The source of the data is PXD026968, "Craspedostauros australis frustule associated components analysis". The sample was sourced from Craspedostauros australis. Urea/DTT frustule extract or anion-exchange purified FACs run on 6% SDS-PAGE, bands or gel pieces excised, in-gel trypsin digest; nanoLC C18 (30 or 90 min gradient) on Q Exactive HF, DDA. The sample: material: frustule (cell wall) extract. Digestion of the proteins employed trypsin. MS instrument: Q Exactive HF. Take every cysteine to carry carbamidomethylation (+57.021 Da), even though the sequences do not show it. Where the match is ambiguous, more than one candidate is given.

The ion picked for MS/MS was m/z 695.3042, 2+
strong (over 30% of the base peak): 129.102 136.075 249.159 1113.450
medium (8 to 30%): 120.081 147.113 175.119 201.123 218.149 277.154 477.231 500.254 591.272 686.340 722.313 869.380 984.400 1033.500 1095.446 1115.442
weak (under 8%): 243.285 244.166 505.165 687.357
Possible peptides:
1. YLEDFMNGSDAK [99%]
Modified residues: none | Molecular formula: C60H88N14O22S | Error: +1.4 ppm | Cleavages seen: 8 of 11 | Species: Craspedostauros australis | Neutral mass: 1388.594 Da
Annotation:
imm(F): 120.081
y1-H2O: 129.102
imm(Y): 136.075
y1: 147.113
y2-NH3: 201.123
y2: 218.149
a2: 249.159
b2: 277.154
y5: 477.231
y6: 591.272
y7: 722.313
y8: 869.380
y9: 984.400
y10-H2O: 1095.446
y10: 1113.450